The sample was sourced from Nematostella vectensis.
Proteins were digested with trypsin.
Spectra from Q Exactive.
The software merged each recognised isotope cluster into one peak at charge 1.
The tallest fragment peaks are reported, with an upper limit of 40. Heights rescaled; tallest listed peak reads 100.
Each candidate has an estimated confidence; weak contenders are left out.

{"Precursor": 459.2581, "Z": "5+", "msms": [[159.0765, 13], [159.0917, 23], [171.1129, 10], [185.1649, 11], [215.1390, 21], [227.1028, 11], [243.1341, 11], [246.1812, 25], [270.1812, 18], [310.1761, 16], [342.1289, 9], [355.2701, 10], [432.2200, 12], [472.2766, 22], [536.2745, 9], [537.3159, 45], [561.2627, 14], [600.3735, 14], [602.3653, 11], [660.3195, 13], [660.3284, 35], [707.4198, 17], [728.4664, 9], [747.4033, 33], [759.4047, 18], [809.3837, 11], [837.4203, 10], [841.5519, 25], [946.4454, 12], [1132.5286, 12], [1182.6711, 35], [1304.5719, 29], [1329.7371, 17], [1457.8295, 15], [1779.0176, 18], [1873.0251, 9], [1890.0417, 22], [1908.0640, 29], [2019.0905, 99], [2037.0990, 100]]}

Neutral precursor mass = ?
2291.254 Da, which is the difference m/z − 1.00728 multiplied by 5.

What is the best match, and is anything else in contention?
AAIEEAHLKFPEDLKKPEVK, very high

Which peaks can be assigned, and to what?
- IE-CO internal, 215.1390
- PE internal, 227.1028
- IE internal, 243.1341
- y2+, 246.1812
- PED internal, 342.1289
- y4+, 472.2766
- y5+, 600.3735
- b12-NH3++, 660.3284
- y6+, 728.4664
- y7+, 841.5519
- y10+, 1182.6711
- y11+, 1329.7371
- y12+, 1457.8295
- y15+, 1779.0176
- y16-H2O+, 1890.0417
- y16+, 1908.0640
- y17-H2O+, 2019.0905
- y17+, 2037.0990

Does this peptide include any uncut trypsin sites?
Yes, 2; the enzyme did not cut after K9 and K15.